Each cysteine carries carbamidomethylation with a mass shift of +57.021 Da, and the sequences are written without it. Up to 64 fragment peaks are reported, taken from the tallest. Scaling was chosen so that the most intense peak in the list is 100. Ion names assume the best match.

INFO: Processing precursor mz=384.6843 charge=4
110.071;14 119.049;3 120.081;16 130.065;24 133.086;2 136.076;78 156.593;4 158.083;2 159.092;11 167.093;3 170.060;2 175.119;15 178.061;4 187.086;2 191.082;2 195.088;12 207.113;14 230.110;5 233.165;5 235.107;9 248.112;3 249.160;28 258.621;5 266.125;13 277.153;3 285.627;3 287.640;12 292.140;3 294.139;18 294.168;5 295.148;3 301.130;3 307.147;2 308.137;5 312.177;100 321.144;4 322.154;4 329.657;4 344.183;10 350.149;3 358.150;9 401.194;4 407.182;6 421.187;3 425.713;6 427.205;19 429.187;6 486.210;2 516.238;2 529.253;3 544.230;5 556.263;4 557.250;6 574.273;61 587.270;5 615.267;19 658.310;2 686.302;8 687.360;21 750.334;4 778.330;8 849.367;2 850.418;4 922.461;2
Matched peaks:
110.071 immonium H
120.081 immonium F
136.076 immonium Y
156.593 y2++
159.092 immonium W
167.093 internal-GH-CO
175.119 y1
195.088 internal-GH
207.113 internal-AY-CO
235.107 internal-AY
248.112 b3-H2O
249.160 internal-YI-CO
266.125 b3
277.153 internal-YI
287.640 y4++
294.168 y2-H2O
295.148 y2-NH3
301.130 internal-HY
308.137 b5++
312.177 y2
322.154 internal-YW-CO
344.183 y5++
350.149 internal-YW
358.150 internal-GHY
401.194 a4
421.187 internal-YWA
425.713 y6++
427.205 y3
429.187 b4
544.230 internal-GHYW
556.263 y4-H2O
557.250 y4-NH3
574.273 y4
587.270 a5
615.267 b5
658.310 a6
686.302 b6
687.360 y5
849.367 b7
850.418 y6
Call: AGHYWAYIFDHR
Reliability: high
Modifications: none; Theoretical neutral mass: 1534.7106 Da; Error: -1.6 ppm; Precursor neutral mass: 1534.708 Da; Stretches of unproven order: A1-H3

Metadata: The sample under study is from Homo sapiens. Acquired with HCD fragmentation.